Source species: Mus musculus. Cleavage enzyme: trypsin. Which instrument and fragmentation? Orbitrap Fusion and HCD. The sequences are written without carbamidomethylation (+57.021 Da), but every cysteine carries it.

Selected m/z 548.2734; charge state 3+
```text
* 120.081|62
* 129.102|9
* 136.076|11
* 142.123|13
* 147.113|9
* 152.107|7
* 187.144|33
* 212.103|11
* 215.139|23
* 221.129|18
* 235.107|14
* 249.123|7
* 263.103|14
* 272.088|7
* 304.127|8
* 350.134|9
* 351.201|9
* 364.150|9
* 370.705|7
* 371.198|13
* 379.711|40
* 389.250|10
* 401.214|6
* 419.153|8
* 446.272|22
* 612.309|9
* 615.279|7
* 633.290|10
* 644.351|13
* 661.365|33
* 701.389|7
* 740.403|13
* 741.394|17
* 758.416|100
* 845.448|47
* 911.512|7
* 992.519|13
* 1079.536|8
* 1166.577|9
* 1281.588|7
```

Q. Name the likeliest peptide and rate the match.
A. LTFDSSFSPNTGK(+114.04)K
Confidence in the match: very high
Next best: none close

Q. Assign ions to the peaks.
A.
| m/z | ion |
|---|---|
| 147.113 | y1 |
| 389.250 | y2 |
| 446.272 | y3 |
| 661.365 | y5 |
| 758.416 | y6 |
| 379.711 | y6(2+) |
| 845.448 | y7 |
| 992.519 | y8 |
| 1166.577 | y10 |
| 215.139 | b2 |
| 129.102 | y1-H2O |
| 740.403 | y6-H2O |
| 741.394 | y6-NH3 |
| 370.705 | y6-H2O(2+) |
| 371.198 | y6-NH3(2+) |
| 633.290 | b6-H2O |
| 187.144 | a2 |
| 212.103 | int PN |
| 221.129 | int TF-CO |
| 235.107 | int SF |
| 249.123 | int TF |
| 263.103 | int FD |
| 350.134 | int FDS |
| 364.150 | int TFD |
| 401.214 | int TGK(+114.04) |
| 612.309 | int PNTGK(+114.04) |
| 120.081 | immonium F |

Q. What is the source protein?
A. Non-selective voltage-gated ion channel VDAC1 (Vdac1, Q60932), residues 110 to 123.

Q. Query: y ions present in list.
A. y1, y2, y3, y5, y6, y7, y8 and y10.

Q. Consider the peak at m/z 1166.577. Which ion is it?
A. Identity of m/z 1166.577: y10 - the last 10 residues (SSFSPNTGKK), charge 1+.

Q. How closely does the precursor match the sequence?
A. With a calculated m/z of 548.2739, the error comes to -0.9 ppm.